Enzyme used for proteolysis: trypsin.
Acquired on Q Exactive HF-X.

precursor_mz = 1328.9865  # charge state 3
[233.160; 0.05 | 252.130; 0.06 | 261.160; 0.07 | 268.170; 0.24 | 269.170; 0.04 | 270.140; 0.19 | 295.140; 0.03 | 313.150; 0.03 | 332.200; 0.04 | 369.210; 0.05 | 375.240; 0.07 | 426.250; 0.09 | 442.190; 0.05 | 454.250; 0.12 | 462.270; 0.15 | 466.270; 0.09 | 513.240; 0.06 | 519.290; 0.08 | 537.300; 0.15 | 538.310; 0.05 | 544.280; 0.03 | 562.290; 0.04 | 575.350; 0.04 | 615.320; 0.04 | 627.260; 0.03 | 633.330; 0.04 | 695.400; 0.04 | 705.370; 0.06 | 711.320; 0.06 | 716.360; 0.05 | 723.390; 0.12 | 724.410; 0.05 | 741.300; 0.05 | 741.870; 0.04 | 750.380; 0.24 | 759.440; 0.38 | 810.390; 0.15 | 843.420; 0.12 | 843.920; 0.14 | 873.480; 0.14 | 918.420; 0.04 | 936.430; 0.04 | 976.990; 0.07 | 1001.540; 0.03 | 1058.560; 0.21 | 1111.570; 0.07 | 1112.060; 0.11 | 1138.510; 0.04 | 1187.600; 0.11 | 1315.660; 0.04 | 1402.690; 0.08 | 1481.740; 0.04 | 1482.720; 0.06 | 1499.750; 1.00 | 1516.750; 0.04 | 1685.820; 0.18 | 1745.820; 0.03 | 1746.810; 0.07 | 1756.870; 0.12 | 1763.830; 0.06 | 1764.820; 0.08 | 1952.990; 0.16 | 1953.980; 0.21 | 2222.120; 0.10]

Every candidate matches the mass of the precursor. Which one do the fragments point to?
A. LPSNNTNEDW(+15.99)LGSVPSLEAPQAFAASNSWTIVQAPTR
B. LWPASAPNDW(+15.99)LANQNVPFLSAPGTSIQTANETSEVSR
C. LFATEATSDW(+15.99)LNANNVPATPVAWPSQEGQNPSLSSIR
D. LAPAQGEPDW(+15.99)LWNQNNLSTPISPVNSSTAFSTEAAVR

Pick C, LFATEATSDW(+15.99)LNANNVPATPVAWPSQEGQNPSLSSIR. A count of matched b and y ions gives 0 for A, 1 for B, 26 for C and 0 for D.

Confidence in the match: strong
Peaks accounted for: 375.240 y3 | 462.270 y4 | 575.350 y5 | 759.440 y7 | 873.480 y8 | 1001.540 y9 | 1058.560 y10 | 1187.600 y11 | 1315.660 y12 | 1402.690 y13 | 1499.750 y14 | 750.380 y14^2 | 1685.820 y15 | 843.420 y15^2 | 1756.870 y16 | 1952.990 y18 | 976.990 y18^2 | 2222.120 y21 | 1111.570 y21^2 | 261.160 b2 | 332.200 b3 | 562.290 b5 | 633.330 b6 | 936.430 b9 | 1138.510 b10 | 1763.830 b16 | 1481.740 y14-H2O | 1482.720 y14-NH3 | 741.870 y14-NH3^2 | 1516.750 y28-NH3^2 | 544.280 b5-H2O | 615.320 b6-H2O | 716.360 b7-H2O | 918.420 b9-H2O | 1745.820 b16-H2O | 1746.810 b16-NH3 | 295.140 PSQ-H2O internal | 313.150 PSQ internal | 454.250 PVAW internal | 466.270 PATPV internal | 843.920 y15^2+i | 1764.820 b16+i | 1953.980 y18+i